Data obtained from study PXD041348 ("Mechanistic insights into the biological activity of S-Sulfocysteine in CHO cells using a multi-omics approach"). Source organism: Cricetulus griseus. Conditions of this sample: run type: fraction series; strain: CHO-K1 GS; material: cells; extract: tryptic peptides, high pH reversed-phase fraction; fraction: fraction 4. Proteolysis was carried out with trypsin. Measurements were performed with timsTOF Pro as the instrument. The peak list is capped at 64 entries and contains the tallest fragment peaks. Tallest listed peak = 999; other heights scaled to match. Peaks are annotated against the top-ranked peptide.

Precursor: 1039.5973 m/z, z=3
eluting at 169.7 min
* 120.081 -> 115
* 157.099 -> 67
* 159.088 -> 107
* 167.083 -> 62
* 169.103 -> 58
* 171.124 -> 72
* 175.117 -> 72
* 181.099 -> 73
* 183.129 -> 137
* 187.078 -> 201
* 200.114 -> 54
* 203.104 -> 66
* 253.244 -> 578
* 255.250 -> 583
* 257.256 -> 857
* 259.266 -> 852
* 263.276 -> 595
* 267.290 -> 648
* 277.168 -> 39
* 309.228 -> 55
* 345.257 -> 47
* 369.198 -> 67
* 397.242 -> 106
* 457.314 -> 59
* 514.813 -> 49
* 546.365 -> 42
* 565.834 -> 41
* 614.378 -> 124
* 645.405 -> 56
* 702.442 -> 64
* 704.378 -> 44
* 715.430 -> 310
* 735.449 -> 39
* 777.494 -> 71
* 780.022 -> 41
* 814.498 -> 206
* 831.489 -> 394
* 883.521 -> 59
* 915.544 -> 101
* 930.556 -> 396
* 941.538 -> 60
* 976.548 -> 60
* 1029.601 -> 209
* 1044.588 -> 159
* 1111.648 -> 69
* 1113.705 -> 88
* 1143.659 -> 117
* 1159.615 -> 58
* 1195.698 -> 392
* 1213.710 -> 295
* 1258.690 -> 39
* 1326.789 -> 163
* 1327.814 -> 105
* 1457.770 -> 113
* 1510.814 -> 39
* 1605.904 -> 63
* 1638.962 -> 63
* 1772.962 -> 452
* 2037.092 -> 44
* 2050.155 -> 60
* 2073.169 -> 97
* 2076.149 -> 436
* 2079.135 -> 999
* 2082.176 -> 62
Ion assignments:
120.081  immonium F
614.378  y2
702.442  b4
715.430  y3
814.498  y4
831.489  b5
915.544  y5
930.556  b6
1044.588  y6
1143.659  y7
1213.710  b9-H2O
1326.789  b10-H2O
1638.962  b13-NH3
1772.962  y13
2073.169  b17
Proposed peptide: [+304.2071]-LQVGEVVTTIPTIGFNVETVTYK[+304.2071] (99%)
PTMs: a TMTpro tag on the N-terminus and a TMTpro tag on K23 | Chemical formula: C131[13C]14H236N28[15N]4O42 | Theoretical neutral mass: 3115.7666 Da | Mass error: +1.1 ppm | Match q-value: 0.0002 | Protein match: ADP-ribosylation factor-like protein 1 (Arl1, A0A8C2LS51) | Residues: 57-79 | Observed mass: 3115.770 Da | Order taken from the database: L1-G4, V7-I10, P11-N16, Y22-K23